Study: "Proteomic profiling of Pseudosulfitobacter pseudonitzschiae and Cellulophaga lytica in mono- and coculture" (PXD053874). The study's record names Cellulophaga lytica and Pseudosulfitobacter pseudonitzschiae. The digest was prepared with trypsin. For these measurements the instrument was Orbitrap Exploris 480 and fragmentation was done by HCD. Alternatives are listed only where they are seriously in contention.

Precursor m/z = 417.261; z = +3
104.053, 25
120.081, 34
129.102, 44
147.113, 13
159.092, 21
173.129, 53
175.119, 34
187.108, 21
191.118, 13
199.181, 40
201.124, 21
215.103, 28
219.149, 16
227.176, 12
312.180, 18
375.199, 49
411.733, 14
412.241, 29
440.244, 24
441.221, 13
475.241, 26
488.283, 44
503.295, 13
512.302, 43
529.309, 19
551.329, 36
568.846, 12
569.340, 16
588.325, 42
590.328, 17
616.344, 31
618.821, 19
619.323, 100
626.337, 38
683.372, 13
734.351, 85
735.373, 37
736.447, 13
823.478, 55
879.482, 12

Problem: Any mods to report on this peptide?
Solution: No, there is none to report.

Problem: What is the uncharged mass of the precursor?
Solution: With 1.00728 as the proton mass, (m/z − 1.00728) × 3 = 1248.761 Da.

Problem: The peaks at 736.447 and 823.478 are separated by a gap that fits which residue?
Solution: The separation is 87.031, consistent with serine (S) at residue mass 87.032.

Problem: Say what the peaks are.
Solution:
mz,ion
147.113,y1 +K
551.329,y5
736.447,y7 +GK
823.478,y8 +S
412.241,y8(2+)
512.302,y10(2+) +SI
568.846,y11(2+) +L
227.176,b2 +IL
129.102,y1-H2O
503.295,y10-H2O(2+)
199.181,a2

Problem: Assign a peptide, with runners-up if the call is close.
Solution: ILSISGKPGLHK (secure, 99%)
Probably mixed in: VDMIAER, 2+, precursor 417.21. Ions: y1 175.119, b2 215.103, y3 375.199, y4 488.283, y5 619.323, y6 734.351